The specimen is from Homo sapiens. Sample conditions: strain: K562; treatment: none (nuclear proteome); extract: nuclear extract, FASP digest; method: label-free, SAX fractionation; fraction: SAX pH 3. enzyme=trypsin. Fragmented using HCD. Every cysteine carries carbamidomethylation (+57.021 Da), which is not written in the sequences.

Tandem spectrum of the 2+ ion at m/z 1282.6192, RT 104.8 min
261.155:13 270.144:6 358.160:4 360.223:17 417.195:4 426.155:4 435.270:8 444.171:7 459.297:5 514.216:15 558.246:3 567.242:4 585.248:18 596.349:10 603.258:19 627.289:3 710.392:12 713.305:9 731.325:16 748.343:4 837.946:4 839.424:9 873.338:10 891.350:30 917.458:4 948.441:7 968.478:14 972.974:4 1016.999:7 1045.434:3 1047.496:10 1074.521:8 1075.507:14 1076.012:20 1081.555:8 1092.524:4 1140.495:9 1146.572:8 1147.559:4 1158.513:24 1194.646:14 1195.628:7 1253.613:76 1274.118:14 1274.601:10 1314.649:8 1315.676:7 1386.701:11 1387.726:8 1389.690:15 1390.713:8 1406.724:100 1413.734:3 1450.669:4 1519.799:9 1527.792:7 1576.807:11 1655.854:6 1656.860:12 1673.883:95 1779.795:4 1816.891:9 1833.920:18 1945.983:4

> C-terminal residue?
K (lysine).

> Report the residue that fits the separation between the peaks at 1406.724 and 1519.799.
The distance between the peaks is 113.075, which fits the residue mass of leucine or isoleucine (L/I), 113.084.

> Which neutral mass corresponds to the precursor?
2563.224 Da, i.e. (m/z − 1.00728) × 2.

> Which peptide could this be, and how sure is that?
SSIEDAQCPGLPDLIEENHVVNK
Assignment confidence: 99%

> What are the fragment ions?
261.16 [y2], 360.22 [y3], 459.30 [y4], 596.35 [y5], 710.39 [y6], 839.42 [y7], 968.48 [y8], 1081.56 [y9], 1194.65 [y10], 1406.72 [y12], 1519.80 [y13], 1576.81 [y14], 1673.88 [y15], 1833.92 [y16], 917.46 [y16^2], 1017.00 [y18^2], 1074.52 [y19^2], 417.20 [b4], 603.26 [b6], 731.33 [b7], 891.35 [b8], 1045.43 [b10], 1158.51 [b11], 1389.69 [y12-17], 1655.85 [y15-18], 1656.86 [y15-17], 1816.89 [y16-17], 972.97 [y17-17^2], 270.14 [b3-18], 514.22 [b5-18], 585.25 [b6-18], 713.31 [b7-18], 873.34 [b8-18], 1140.50 [b11-18], 1274.12 [precursor-17^2], 358.16 [int IED], 444.17 [int EDAQ]

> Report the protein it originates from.
Disks large-associated protein 5 (DLGAP5, Q15398), residues 689 to 711.